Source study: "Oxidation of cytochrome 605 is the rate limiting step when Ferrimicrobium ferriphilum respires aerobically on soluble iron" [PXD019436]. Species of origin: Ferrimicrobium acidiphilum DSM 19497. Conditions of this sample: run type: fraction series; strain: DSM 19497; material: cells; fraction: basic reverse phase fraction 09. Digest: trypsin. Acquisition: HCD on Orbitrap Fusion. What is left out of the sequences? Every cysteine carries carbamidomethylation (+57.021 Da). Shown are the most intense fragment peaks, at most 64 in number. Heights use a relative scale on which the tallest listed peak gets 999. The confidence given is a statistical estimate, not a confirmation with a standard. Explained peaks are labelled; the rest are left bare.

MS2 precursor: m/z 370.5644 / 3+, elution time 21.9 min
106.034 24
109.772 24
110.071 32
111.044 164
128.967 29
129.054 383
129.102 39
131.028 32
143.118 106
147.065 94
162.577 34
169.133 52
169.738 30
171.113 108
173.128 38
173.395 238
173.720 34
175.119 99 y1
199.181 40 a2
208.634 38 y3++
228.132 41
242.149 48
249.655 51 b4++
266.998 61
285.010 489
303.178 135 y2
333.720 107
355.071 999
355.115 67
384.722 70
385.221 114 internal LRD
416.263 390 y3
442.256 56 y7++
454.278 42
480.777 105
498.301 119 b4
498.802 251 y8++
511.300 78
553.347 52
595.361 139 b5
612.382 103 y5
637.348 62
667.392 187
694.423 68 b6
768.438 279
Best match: ILRDPVIQR
Est. probability: 99%
Modified residues: none
Molecular formula: C49H88N16O13
Precursor error: -0.3 ppm
Intensity explained: 28%